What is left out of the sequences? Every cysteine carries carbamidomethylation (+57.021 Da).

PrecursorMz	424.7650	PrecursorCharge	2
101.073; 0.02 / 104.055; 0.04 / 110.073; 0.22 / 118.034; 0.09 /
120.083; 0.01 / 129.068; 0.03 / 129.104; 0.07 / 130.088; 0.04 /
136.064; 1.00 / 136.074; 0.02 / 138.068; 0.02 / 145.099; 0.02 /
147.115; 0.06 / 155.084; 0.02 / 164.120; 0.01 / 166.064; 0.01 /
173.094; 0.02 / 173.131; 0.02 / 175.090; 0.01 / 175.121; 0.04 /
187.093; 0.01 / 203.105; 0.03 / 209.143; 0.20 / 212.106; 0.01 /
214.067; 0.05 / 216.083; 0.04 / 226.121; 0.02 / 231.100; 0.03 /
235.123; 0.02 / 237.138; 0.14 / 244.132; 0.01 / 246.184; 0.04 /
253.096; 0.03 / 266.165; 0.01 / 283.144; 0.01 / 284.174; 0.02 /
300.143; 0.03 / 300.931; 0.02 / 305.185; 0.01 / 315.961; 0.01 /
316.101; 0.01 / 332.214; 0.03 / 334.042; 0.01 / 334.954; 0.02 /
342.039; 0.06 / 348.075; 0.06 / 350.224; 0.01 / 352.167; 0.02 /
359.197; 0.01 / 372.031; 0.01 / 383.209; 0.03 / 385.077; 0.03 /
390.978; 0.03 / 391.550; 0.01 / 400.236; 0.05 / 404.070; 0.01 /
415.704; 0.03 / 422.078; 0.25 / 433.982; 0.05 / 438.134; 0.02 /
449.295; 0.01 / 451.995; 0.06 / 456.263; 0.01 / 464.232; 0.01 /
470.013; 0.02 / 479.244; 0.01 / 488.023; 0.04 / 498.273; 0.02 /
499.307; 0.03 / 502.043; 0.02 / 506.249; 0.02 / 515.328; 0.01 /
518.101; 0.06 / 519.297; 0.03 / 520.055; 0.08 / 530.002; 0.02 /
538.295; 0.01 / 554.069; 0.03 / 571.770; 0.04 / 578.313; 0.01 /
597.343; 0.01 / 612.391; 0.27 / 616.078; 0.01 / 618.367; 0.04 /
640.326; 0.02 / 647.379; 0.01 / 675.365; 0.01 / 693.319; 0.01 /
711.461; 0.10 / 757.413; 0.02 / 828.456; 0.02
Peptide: HVLVPQR (prob. 99%)
Chemical formula: C38H65N13O9 | Precursor mass error: +14.9 ppm | Cleavages seen: 5 of 6 | Precursor neutral mass: 847.515 Da | Order not fixed by the main ion series: P5-Q6
Fragment matches: [(175.121, "y1"), (400.236, "y3"), (499.307, "y4"), (612.391, "y5"), (711.461, "y6"), (237.138, "b2"), (350.224, "b3"), (449.295, "b4"), (383.209, "y3-NH3"), (332.214, "b3-H2O"), (209.143, "a2"), (101.073, "Imm-Q"), (110.073, "Imm-H")]

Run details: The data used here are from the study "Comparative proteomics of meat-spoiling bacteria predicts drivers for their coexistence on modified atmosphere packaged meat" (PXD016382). Experimental condition: material: bacterial cells; medium: meat simulation medium; time: exponential growth phase. Protein cleavage by trypsin. Fragment spectra were generated by HCD and measured on Q Exactive HF-X.